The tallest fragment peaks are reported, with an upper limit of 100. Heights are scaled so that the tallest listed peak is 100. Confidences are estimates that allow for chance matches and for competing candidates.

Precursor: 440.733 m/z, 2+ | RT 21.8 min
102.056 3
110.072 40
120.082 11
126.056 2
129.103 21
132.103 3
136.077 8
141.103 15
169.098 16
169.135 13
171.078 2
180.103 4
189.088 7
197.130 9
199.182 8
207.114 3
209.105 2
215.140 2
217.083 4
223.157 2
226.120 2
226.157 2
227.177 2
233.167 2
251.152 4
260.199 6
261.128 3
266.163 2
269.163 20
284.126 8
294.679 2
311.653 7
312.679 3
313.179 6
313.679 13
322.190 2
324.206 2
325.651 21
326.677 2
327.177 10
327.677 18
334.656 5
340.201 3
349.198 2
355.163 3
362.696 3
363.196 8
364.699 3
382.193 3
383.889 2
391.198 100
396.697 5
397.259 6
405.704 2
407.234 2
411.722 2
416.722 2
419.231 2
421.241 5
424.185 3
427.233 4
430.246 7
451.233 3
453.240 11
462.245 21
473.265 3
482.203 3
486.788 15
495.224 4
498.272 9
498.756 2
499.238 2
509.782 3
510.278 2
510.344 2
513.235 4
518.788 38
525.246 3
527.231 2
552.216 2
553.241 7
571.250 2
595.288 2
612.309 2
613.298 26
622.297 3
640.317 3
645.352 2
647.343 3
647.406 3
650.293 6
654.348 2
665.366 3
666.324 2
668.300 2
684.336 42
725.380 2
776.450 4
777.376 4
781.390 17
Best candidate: VPADASAHI (0.99)
Calculated monoisotopic mass: 879.4450 Da | Bonds covered: 8 of 8 | Protein: Tubulin monoglutamylase TTLL4 (TTLL4, Q14679) | Position in protein: 277-285 | Species: Homo sapiens
Peak assignments: immonium H 110.072 | y_1 132.103 | a_2 169.135 | b_2 197.130 | y_2-18 251.152 | y_2 269.163 | internal PAD 284.126 | y_3-18 322.190 | y_3 340.201 | internal PADA 355.163 | y_8-18^2+ 382.193 | y_8^2+ 391.198 | y_4 427.233 | y_5 498.272 | internal PADASA 513.235 | y_6-18 595.288 | b_7 612.309 | y_6 613.298 | y_7-18 666.324 | y_7 684.336 | y_8 781.390

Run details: Sample: Homo sapiens. Recorded for this sample: strain: Karpas-1106P; material: cells (cell line); health: primary mediastinal large B-cell lymphoma; extract: HLA class-I bound peptides (W6/32 immunopurification). Was there a digestion step? No, the peptides were measured without protease treatment. Instrument: Q Exactive (fragmentation by HCD).